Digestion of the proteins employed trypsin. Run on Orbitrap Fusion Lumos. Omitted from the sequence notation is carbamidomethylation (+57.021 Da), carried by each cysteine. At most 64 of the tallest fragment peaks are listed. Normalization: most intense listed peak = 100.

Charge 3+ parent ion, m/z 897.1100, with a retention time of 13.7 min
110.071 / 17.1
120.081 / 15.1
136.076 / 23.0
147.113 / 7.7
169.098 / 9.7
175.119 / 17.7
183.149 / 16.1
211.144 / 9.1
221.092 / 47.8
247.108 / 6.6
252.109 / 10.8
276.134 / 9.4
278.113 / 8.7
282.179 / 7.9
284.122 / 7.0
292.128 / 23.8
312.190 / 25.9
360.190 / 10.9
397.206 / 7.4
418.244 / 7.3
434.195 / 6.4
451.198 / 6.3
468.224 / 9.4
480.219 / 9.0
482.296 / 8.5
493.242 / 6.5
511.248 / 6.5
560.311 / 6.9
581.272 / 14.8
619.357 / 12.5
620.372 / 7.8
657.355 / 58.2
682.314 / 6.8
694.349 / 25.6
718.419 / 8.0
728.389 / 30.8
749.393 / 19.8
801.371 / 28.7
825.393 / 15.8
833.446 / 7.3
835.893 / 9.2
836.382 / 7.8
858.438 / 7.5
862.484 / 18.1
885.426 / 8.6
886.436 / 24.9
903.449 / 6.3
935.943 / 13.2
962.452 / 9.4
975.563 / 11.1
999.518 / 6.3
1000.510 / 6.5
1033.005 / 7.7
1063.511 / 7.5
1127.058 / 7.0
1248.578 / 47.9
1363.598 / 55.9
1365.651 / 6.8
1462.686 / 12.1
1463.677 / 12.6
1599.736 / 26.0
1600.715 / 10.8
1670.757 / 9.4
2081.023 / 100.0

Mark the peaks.
175.12 -> y1 +R | 434.20 -> y4 +GSD | 581.27 -> y5 +F | 694.35 -> y6 +L | 825.39 -> y7 +M | 962.45 -> y8 +H | 1063.51 -> y9 +T | 1248.58 -> y11 +GQ | 1363.60 -> y12 +D | 682.31 -> y12++ | 1462.69 -> y13 +V | 1599.74 -> y14 +H | 1670.76 -> y15 +A | 835.89 -> y15++ | 885.43 -> y16++ +V | 935.94 -> y17++ +T | 2081.02 -> y19 +PI | 221.09 -> b2 +YG | 292.13 -> b3 +A | 183.15 -> int(LP-CO) | 211.14 -> int(LP) | 276.13 -> int(GAF) | 312.19 -> int(PIT) | 482.30 -> int(PITVA) | 619.36 -> int(PITVAH) | 110.07 -> imm(H) | 120.08 -> imm(F) | 136.08 -> imm(Y) | 1463.68 -> y13 isotope

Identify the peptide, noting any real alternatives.
YGAFGLPITVAHVDGQTHMLFGSDR
Probability: 99%

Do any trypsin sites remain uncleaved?
None were missed.

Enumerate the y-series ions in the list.
y1, y4, y5, y6, y7, y8, y9, y11, y12, y13, y14, y15, y16, y17 and y19.

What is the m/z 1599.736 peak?
The identity of the m/z 1599.736 peak is y14: the last 14 residues (HVDGQTHMLFGSDR), charge 1+.